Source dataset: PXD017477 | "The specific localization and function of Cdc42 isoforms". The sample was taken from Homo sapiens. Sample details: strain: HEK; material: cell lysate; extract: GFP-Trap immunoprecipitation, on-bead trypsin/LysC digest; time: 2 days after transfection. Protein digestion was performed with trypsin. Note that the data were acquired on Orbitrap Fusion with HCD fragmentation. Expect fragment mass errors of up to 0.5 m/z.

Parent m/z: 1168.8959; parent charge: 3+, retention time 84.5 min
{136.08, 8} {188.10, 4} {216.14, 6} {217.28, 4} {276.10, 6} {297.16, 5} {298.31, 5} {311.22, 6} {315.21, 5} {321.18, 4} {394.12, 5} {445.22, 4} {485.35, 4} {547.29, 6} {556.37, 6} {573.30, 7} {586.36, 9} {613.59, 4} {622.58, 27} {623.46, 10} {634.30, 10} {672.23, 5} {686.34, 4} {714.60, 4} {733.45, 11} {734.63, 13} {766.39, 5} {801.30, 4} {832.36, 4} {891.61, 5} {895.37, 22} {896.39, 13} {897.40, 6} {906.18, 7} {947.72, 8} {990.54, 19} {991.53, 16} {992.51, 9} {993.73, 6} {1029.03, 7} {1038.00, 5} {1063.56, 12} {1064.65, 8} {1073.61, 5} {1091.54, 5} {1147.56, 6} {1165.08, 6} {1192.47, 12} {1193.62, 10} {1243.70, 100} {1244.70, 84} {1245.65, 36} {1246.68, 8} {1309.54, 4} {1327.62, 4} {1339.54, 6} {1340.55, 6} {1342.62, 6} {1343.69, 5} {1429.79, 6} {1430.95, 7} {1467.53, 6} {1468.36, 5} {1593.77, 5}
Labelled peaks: y5+ at 547.29, y6+ +S at 634.30, y7+ +V at 733.45, y8+ +V at 832.36, y10+ +GT at 990.54, y13+ +PGV at 1243.70, y13++ at 622.58, y14+ +V at 1342.62, y15+ +S at 1429.79, b6+ at 766.39, b7+ +E at 895.37, b9+ +PA at 1063.56, b10+ +E at 1192.47, b11+ +F at 1339.54, b12+ +Q at 1467.53, b12++ at 734.63, b17++ at 1038.00, y22-H2O++ at 1147.56, b17-H2O++ at 1029.03, b24-H2O++ at 1327.62, imm Y at 136.08, b7+ 13C at 896.39, b9+ 13C at 1064.65, b10+ 13C at 1193.62, y13+ 13C at 1244.70, b11+ 13C at 1340.55, y14+ 13C at 1343.69, b12+ 13C at 1468.36
First choice: TSYREEEPAEFQIDDTYSVPGVGTVVSGTTLR via the M+1 peak (prob. 30%); else TSYREEEPAEFQ[Deamidated]IDDTYSVPGVGTVVSGTTLR (prob. 10%)
A deamidated peptide is hard to tell from a heavier isotope of the unmodified one.